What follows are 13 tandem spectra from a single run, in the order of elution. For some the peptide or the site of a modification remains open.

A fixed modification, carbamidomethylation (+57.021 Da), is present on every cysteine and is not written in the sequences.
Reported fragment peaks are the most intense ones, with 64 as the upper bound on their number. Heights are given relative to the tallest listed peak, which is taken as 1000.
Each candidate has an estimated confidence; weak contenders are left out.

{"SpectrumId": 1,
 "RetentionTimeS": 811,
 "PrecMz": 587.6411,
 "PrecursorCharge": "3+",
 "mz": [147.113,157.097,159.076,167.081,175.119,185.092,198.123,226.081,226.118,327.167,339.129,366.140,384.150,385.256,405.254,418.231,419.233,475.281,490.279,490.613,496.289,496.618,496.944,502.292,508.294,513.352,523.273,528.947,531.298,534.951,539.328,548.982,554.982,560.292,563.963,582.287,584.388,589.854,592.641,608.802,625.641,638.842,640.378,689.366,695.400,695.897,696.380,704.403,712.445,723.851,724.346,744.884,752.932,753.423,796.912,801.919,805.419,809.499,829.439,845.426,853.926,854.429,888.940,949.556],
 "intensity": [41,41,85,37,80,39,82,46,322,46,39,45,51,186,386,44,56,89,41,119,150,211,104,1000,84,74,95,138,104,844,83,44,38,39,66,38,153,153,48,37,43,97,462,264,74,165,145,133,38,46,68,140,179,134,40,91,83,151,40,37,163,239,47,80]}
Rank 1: ASPQTTKAS[+79.9663]PQAKPLR, probability 0.99
Modified residues: phosphorylation on S9; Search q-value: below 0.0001; Protein match: Protein bassoon (Bsn, O88737)
What each peak is: internal-SP-CO (157.097), b2 (159.076), internal-SP-H2O (167.081), y1 (175.119), internal-SP (185.092), internal-PQ-CO (198.123), internal-PQ (226.118), internal-PQT (327.167), y3 (385.256), y7^2 (405.254), y9-H3PO4^2 (475.281), y4 (513.352), y14^3 (534.951), y10-H3PO4^2 (539.328), prec-H3PO4^3 (554.982), y15^3 (563.963), y5 (584.388), y11-H3PO4^2 (589.854), y11^2 (638.842), y12-H3PO4^2 (640.378), y12^2 (689.366), y13-H3PO4^2 (704.403), y6 (712.445), y13-NH3^2 (744.884), y14-H3PO4^2 (752.932), y14^2 (801.919), y7 (809.499), b9-H3PO4 (854.429), y9-H3PO4 (949.556)

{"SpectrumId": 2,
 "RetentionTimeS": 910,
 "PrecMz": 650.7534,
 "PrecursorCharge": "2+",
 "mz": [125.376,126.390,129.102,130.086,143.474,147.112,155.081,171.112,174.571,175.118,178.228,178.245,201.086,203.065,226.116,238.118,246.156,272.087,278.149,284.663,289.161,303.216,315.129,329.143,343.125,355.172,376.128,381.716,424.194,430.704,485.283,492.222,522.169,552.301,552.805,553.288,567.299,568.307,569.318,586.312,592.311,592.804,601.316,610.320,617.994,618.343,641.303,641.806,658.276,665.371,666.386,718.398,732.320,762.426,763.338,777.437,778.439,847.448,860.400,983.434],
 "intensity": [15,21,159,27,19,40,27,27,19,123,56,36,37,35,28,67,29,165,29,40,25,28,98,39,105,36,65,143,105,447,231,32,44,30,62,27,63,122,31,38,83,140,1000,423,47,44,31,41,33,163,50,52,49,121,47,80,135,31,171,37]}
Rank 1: SDS[+79.9663]APPT[+79.9663]PVNR, probability 0.95
Modified residues: phosphorylation on S3 and phosphorylation on T7; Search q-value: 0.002; Protein match: Ral GTPase-activating protein subunit beta (Ralgapb, Q8BQZ4)
What each peak is: y1 (175.118), b2 (203.065), b3-H3PO4 (272.087), y5-H3PO4^2 (284.663), y2 (289.161), b4-H3PO4 (343.125), internal-PPT[+79.9663] (376.128), y7-H3PO4^2 (381.716), y7^2 (430.704), y4 (485.283), y6-H3PO4 (665.371), y7-H3PO4 (762.426), y6 (763.338), y7 (860.400)

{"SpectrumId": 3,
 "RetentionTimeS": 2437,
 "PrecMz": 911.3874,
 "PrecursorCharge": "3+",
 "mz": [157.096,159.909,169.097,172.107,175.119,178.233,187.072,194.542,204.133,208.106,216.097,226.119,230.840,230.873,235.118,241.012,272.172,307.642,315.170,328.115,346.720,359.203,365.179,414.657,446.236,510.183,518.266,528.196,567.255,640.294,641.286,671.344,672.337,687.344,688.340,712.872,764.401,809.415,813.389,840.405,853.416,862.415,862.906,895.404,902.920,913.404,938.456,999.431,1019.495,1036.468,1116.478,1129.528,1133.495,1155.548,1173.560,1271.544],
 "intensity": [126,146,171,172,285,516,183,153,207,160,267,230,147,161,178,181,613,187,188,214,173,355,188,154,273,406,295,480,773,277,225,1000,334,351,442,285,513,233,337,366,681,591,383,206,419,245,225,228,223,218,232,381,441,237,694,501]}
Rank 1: QAEDTISNASSQLSS[+79.9663]PPTS[+79.9663]PQSSPR, probability 0.45; else QAEDTISNASSQLS[+79.9663]SPPTS[+79.9663]PQSSPR, probability 0.20; else QAEDTISNASSQLSS[+79.9663]PPT[+79.9663]SPQSSPR, probability 0.05; else QAEDTISNAS[+79.9663]SQLSSPPTS[+79.9663]PQSSPR, probability 0.05
What each peak is (top candidate): a2 (172.107), y1 (175.119), y2 (272.172), y3 (359.203), y4 (446.236), y10-H3PO4^2 (518.266), b5-NH3 (528.196), y10^2 (567.255), b6-H2O (640.294), y6 (671.344), y9-H3PO4 (938.456), b10-H2O (999.431), y10-NH3 (1116.478), y10 (1133.495)

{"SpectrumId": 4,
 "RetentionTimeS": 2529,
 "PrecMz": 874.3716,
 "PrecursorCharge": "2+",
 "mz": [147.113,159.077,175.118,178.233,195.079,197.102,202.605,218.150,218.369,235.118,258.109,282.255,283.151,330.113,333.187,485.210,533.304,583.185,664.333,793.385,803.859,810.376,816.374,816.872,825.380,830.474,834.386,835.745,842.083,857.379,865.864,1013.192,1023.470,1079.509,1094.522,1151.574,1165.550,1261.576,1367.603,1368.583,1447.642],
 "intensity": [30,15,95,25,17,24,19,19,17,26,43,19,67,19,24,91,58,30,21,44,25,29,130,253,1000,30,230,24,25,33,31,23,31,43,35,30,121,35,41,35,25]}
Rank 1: RGS[+79.9663]SDAATEMESLSAR, probability 0.98
Modified residues: phosphorylation on S3; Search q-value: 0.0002; Protein match: Protein unc-80 homolog (Unc80, Q8BLN6)
What each peak is: internal-SA (159.077), y1 (175.118), b2-NH3 (197.102), internal-DAA (258.109), b3-H3PO4 (283.151), y3 (333.187), b5-H3PO4 (485.210), y5 (533.304), b5 (583.185), y7 (793.385), prec-H3PO4^2 (825.380), b9-H3PO4 (857.379), y9 (1023.470), y10 (1094.522), y11 (1165.550), y13 (1367.603)

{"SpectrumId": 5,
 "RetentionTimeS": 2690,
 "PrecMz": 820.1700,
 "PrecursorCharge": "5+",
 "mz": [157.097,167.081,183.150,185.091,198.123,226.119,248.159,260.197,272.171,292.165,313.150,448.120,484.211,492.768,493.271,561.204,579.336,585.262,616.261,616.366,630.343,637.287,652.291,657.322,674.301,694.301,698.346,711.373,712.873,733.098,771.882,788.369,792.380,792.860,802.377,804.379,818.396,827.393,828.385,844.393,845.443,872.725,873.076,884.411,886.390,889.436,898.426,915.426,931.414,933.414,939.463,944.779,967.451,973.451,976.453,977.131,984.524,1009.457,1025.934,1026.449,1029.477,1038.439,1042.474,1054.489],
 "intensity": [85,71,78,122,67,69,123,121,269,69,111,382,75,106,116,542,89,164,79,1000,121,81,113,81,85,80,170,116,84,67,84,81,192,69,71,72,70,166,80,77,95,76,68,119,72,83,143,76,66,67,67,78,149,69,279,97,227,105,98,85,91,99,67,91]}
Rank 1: SPGASGQLEASSPSQGSVEYKPSPSPVDAGDS[+79.9663]DHEGHIPR, probability 0.60; else SPGASGQLEASSPSQGSVEYKPSPS[+79.9663]PVDAGDSDHEGHIPR, probability 0.20; else SPGASGQLEASSPSQGSVEYKPS[+79.9663]PSPVDAGDSDHEGHIPR, probability 0.10
Protein match: Kinase non-catalytic C-lobe domain-containing protein 1 (Kndc1, Q0KK55)
What each peak is (top candidate): a2 (157.097), b2-H2O (167.081), b2 (185.091), internal-PGA (226.119), y2 (272.171), b4 (313.150), y5 (579.336), b7 (585.262), y13-H3PO4^2 (694.301), b8 (698.346), b9 (827.393), y7 (845.443), y17-H3PO4^2 (884.411), b10 (898.426), b11-H2O (967.451), y19-H3PO4^2 (976.453), y9-H3PO4 (1029.477), b12-H2O (1054.489)

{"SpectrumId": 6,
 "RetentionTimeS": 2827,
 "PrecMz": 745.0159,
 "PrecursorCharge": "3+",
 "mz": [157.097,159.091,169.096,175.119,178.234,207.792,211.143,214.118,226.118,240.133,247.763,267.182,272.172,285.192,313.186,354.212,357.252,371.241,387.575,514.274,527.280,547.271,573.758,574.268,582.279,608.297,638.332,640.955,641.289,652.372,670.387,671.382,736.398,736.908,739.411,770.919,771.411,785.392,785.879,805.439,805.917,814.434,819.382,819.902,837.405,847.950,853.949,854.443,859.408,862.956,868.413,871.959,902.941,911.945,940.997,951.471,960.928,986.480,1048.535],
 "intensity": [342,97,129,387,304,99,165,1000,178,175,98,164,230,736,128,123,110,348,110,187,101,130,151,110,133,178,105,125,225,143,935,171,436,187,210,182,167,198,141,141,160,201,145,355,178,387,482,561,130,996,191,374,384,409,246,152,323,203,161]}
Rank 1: GVGVPSS[+79.9663]PVRAPPDS[+79.9663]PTTPVR, probability 0.95
Modified residues: phosphorylation on S7 and phosphorylation on S15; Protein match: Tau-tubulin kinase 1 (Ttbk1, Q6PCN3)
What each peak is: b2 (157.097), internal-AP (169.096), y1 (175.119), b3 (214.118), a4 (285.192), b4 (313.186), y3-NH3 (354.212), y3 (371.241), y10^2 (573.758), y6-H2O (652.372), y6 (670.387), y14-H3PO4^2 (736.398), y7-H3PO4 (739.411), y14^2 (785.392), y7-H2O (819.382), y15-H3PO4^2 (819.902), y8-H3PO4 (854.443), y17-H3PO4^2 (911.945), y17^2 (960.928), y10-H3PO4 (1048.535)

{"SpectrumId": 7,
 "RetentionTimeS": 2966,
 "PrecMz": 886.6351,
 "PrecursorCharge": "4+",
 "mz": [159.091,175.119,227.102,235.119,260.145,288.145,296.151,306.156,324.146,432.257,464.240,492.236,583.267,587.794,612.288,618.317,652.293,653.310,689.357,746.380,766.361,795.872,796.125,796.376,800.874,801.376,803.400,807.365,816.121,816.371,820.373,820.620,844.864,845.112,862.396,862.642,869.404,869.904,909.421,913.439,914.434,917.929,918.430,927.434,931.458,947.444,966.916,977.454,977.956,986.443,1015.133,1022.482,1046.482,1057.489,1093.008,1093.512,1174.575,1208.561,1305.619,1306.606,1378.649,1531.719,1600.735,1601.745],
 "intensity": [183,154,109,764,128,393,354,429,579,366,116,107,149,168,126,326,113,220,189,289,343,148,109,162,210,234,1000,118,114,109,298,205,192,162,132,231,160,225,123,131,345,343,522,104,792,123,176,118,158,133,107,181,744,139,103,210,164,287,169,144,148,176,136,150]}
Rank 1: APHWTS[+79.9663]ASLTEAAAHPHS[+79.9663]PEMKDQGGAGEGLSR, probability 0.50; else APHWTSAS[+79.9663]LTEAAAHPHS[+79.9663]PEMKDQGGAGEGLSR, probability 0.35; else APHWTSASLT[+79.9663]EAAAHPHS[+79.9663]PEMKDQGGAGEGLSR, probability 0.10
Protein match: Microtubule-associated protein 2 (Map2, P20357)
What each peak is (top candidate): immonium W (159.091), y1 (175.119), internal-PE (227.102), internal-PH (235.119), b3-H2O (288.145), internal-HW-CO (296.151), b3 (306.156), internal-HW (324.146), y4 (432.257), a4 (464.240), b4 (492.236), y12^2 (587.794), y6 (618.317), y13^2 (653.310), y7 (689.357), y8 (746.380), y15^2 (766.361), y16-H3PO4^2 (800.874), y16-H3PO4^2 13C (801.376), y9 (803.400), b8-H3PO4 (820.373), y17-H3PO4^2 (869.404), y17-H3PO4^2 13C (869.904), y10-H2O (913.439), y10-NH3 (914.434), y18-H3PO4^2 (917.929), y18-H3PO4^2 13C (918.430), y10 (931.458), y18^2 (966.916), y11 (1046.482), y21-H3PO4^2 (1057.489), y22-H3PO4^2 (1093.008), y22-H3PO4^2 13C (1093.512), y12 (1174.575), y13 (1305.619), y15 (1531.719), y16-H3PO4 (1600.735), y16-H3PO4 13C (1601.745)

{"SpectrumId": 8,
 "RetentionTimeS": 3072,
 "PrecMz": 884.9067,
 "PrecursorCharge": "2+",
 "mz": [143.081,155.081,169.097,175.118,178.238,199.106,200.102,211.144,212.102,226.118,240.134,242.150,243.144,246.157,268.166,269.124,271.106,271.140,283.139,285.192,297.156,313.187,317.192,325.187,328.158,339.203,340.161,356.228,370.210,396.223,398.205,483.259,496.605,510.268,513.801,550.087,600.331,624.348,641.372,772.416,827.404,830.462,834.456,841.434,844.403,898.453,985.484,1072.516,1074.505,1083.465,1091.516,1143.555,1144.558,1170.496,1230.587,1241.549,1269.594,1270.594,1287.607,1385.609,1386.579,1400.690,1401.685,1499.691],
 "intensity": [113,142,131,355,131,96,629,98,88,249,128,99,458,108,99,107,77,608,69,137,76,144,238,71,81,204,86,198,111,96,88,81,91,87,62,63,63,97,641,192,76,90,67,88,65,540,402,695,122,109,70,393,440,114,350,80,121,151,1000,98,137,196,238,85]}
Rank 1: AAGALGSASSGS[+79.9663]MPNLAAR, probability 0.98
Modified residues: phosphorylation on S12; Protein match: FERM domain-containing protein 4A (Frmd4a, Q8BIE6)
What each peak is: b2 (143.081), y1 (175.118), b3 (200.102), internal-PN (212.102), internal-GAL (242.150), a4 (243.144), y2 (246.157), b4 (271.140), internal-AGAL (313.187), y3 (317.192), internal-PNL (325.187), internal-NLAA (370.210), internal-PNLA (396.223), b7-H2O (510.268), y6-NH3 (624.348), y6 (641.372), y7 (772.416), y8-H3PO4 (841.434), y9-H3PO4 (898.453), y10-H3PO4 (985.484), y11-H3PO4 (1072.516), y10 (1083.465), y12-H3PO4 (1143.555), y12-H3PO4 13C (1144.558), y11 (1170.496), y13-H3PO4 (1230.587), y14-H3PO4 (1287.607), y15-H3PO4 (1400.690), y15-H3PO4 13C (1401.685)

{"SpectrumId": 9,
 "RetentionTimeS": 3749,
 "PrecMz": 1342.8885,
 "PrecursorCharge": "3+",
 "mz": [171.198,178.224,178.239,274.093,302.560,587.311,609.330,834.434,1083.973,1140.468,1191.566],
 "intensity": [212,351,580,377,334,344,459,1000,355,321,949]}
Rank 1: DLKGPSSQEDESGGLEDS[+79.9663]PDRGACST[+79.9663]PEMPQFESVK, probability 0.15; else DLKGPS[+79.9663]SQEDESGGLEDSPDRGACST[+79.9663]PEMPQFESVK, probability 0.05; else DLKGPSS[+79.9663]QEDESGGLEDSPDRGACST[+79.9663]PEMPQFESVK, probability 0.05; else DLKGPSSQEDESGGLEDS[+79.9663]PDRGACS[+79.9663]TPEMPQFESVK, probability 0.05
What each peak is (top candidate): y5 (609.330), y7 (834.434), b21^2 (1140.468), y10 (1191.566)

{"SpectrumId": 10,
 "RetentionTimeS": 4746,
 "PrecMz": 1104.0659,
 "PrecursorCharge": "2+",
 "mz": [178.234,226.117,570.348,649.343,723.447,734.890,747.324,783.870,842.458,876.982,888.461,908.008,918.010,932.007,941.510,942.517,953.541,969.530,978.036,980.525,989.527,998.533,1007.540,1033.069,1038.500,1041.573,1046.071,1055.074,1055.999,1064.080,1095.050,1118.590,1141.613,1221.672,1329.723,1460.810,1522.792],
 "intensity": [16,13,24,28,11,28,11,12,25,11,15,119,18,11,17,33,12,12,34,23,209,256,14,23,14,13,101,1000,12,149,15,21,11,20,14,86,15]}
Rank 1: GPAS[+79.9663]PTRPAAPRPTEAPLLDL, probability 0.98
Modified residues: phosphorylation on S4; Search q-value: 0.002; Protein match: Isoform 6 of Dynamin-1 (Dnm1, P39053-6)
What each peak is: b3 (226.117), y5 (570.348), b7-H3PO4 (649.343), b15-H3PO4^2 (734.890), b7 (747.324), b15^2 (783.870), b10-H3PO4 (888.461), y17^2 (908.008), b19-H3PO4^2 (932.007), y18-H3PO4^2 (942.517), y19-H3PO4^2 (978.036), b20-H3PO4^2 (989.527), b20^2 (1038.500), prec-H3PO4^2 (1055.074), prec-H2O^2 (1095.050), b12-H3PO4 (1141.613), y11 (1221.672), y14 (1460.810)

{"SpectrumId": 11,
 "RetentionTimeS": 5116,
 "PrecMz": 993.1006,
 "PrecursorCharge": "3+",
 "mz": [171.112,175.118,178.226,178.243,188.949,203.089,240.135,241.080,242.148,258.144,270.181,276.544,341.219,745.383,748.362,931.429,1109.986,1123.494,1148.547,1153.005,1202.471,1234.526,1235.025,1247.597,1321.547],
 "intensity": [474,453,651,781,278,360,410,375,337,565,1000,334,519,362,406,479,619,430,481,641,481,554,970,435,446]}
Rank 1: GLVAAYS[+79.9663]GDSDNEEELVERLESEEEK, probability 0.50; else GLVAAYSGDS[+79.9663]DNEEELVERLESEEEK, probability 0.40
Protein match: RNA-binding protein 5 (Rbm5, Q91YE7)
What each peak is (top candidate): b2 (171.112), internal-VAA (242.148), y2-H2O (258.144), b3 (270.181), b4 (341.219), y12^2 (745.383), y15^2 (931.429), y19-NH3^2 (1109.986), y9 (1148.547), y20-H3PO4^2 (1153.005), y21-H3PO4^2 (1234.526), y21-H3PO4^2 13C (1235.025), y10 (1247.597)

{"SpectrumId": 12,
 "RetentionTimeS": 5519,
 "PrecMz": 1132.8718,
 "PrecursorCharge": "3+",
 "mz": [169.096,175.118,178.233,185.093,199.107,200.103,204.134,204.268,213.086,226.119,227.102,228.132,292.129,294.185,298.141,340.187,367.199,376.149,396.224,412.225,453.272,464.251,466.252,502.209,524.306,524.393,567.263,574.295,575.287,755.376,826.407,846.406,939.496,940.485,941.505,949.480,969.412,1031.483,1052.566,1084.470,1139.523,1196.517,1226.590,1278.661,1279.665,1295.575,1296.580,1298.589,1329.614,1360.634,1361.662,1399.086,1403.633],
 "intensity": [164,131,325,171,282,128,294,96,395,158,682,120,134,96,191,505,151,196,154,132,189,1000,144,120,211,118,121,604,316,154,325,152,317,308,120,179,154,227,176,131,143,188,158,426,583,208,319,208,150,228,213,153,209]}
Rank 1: S[+79.9663]SSLNSTDSGSGLLLPGLQAASELGQSGQPSSQR, probability 0.15; else SSSLNS[+79.9663]TDSGSGLLLPGLQAASELGQSGQPSSQR, probability 0.10; else SSS[+79.9663]LNSTDSGSGLLLPGLQAASELGQSGQPSSQR, probability 0.10; else SS[+79.9663]SLNSTDSGSGLLLPGLQAASELGQSGQPSSQR, probability 0.10
What each peak is (top candidate): y1 (175.118), y5 (574.295), y8 (846.406), y19^2 (949.480), y10 (1031.483), y13 (1360.634)

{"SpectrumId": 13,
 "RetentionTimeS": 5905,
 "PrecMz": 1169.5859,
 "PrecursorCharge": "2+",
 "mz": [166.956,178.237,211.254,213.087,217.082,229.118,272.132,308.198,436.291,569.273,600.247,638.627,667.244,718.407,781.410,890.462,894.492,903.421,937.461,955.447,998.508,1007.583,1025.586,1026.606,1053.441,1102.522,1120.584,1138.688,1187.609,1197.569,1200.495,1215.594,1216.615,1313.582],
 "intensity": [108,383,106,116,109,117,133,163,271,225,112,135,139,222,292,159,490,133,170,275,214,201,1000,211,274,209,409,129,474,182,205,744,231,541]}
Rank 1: RDS[+79.9663]LDLASDFLPPIKETDLL, probability 0.90
Modified residues: phosphorylation on S3; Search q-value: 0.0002; Protein match: Aquaporin-4 (Aqp4, A0A5F8MQ17)
What each peak is: internal-TD (217.082), internal-LD (229.118), b2 (272.132), internal-LPP (308.198), internal-PPIK (436.291), b5-H3PO4 (569.273), b5 (667.244), y6 (718.407), b16-H3PO4^2 (890.462), b9-H3PO4 (955.447), b18-H3PO4^2 (998.508), y9-H2O (1007.583), y9 (1025.586), b9 (1053.441), b10-H3PO4 (1102.522), prec-H3PO4^2 (1120.584), y10 (1138.688), b10 (1200.495), b11-H3PO4 (1215.594), b11 (1313.582)

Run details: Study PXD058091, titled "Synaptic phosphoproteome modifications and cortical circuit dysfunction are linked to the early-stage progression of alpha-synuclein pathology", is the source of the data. Sample organism: Mus musculus. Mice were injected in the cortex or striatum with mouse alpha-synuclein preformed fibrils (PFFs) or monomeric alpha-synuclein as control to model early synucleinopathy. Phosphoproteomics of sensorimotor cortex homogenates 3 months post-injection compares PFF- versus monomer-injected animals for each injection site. Experimental condition: strain: C57; material: sensorimotor cortex homogenate; treatment: alpha-synuclein preformed fibrils; time: 3 months post-injection; extract: phosphopeptide enrichment (PolyMAC). Digestion protease: trypsin. These are HCD spectra acquired on Orbitrap Fusion Lumos.